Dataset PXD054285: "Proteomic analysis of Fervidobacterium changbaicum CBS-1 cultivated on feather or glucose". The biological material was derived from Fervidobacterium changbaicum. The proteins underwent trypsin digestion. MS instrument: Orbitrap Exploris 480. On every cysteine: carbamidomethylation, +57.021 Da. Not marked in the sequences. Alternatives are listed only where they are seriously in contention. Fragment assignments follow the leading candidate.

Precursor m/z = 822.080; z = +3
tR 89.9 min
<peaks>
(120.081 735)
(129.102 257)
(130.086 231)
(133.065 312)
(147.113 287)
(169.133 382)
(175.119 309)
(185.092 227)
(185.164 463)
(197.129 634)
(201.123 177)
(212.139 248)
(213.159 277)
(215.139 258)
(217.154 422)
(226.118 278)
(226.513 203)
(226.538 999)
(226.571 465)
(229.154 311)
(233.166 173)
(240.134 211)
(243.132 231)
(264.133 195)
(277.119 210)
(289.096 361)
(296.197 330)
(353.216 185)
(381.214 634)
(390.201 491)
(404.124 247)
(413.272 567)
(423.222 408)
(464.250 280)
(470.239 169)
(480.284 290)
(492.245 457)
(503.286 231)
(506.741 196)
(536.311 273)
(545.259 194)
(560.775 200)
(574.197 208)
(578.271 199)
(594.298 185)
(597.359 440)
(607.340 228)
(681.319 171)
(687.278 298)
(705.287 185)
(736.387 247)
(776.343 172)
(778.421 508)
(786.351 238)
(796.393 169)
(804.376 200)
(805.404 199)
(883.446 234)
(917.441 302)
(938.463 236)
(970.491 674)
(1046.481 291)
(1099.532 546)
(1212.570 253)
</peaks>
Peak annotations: 147.11 y_1 | 423.22 y_3 | 536.31 y_4 | 607.34 y_5 | 736.39 y_6 | 883.45 y_7 | 970.49 y_8 | 1099.53 y_9 | 213.16 b_2 | 594.30 b_5 | 681.32 b_6 | 938.46 b_8 | 129.10 y_1-H2O | 130.09 y_1-NH3 | 560.78 b_10-H2O++ | 185.16 a_2 | 390.20 int LFE | 120.08 imm. F
Candidates, best first:
  VLDEHSKELSNLESFEALFEK | 0.99
Modified residues: none; Elemental formula: C110H170N26O38; Calculated mass: 2463.2169 Da; Backbone bonds with an ion: 12 of 20; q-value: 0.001; From protein: DAK2 domain-containing protein (CBS1_08250, A0ABX5QTW3); Taxon: Fervidobacterium changbaicum; Order not shown by the fragments: V1-L2, D3-H5, K7-E8, L9-L12, F19-E20